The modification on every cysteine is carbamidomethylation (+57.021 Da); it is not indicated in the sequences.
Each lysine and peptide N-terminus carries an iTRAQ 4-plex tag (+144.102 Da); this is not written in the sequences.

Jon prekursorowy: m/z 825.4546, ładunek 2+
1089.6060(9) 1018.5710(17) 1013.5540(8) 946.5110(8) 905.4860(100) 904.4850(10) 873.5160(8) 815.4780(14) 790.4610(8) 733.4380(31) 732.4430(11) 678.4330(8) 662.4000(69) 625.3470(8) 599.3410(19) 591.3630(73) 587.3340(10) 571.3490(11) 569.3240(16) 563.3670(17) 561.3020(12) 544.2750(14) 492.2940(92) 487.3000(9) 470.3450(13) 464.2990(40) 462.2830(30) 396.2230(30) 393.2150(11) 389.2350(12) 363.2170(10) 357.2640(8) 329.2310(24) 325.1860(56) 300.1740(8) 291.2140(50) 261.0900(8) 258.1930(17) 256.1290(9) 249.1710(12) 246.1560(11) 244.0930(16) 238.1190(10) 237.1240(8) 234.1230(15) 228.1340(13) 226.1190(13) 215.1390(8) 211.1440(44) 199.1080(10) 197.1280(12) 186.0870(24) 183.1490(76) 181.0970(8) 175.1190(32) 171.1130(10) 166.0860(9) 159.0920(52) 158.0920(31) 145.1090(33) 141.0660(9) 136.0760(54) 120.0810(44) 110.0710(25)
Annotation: 166.0860 y1 | 237.1240 y2 | 561.3020 y5 | 258.1930 b1 | 329.2310 b2 | 492.2940 b3 | 591.3630 b4 | 662.4000 b5 | 733.4380 b6 | 790.4610 b7 | 905.4860 b8 | 1018.5710 b9 | 1089.6060 b10 | 544.2750 y5-NH3 | 464.2990 a3 | 563.3670 a4 | 158.0920 int. NA-CO | 171.1130 int. VA | 183.1490 int. PI-CO | 186.0870 int. NA | 211.1440 int. PI | 228.1340 int. IN | 244.0930 int. AGD | 325.1860 int. PIN | 396.2230 int. APIN | 120.0810 imm F | 136.0760 imm Y | 145.1090 cleaved tag
What it could be:
* LAYVAAGDLAPINAF: very high, 99%
Molecular formula: C75[13C]3H120N17[15N]O21; Monoisotopic mass: 1648.8946 Da; Precursor mass error: +0.0 ppm; Explained intensity: 65%; Source protein: Ubiquitin-like modifier-activating enzyme 1 (Uba1, Q02053); Protein positions: 386-400; Observed mass: 1648.895 Da; Peptide ends: one end was not made by the enzyme

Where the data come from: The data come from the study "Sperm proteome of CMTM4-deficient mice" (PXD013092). Sample organism: Mus musculus. Sample conditions: material: sperm; itraq mix: Cmtm4 knockout and wild type. Enzyme used for proteolysis: trypsin. Spectra from Q Exactive.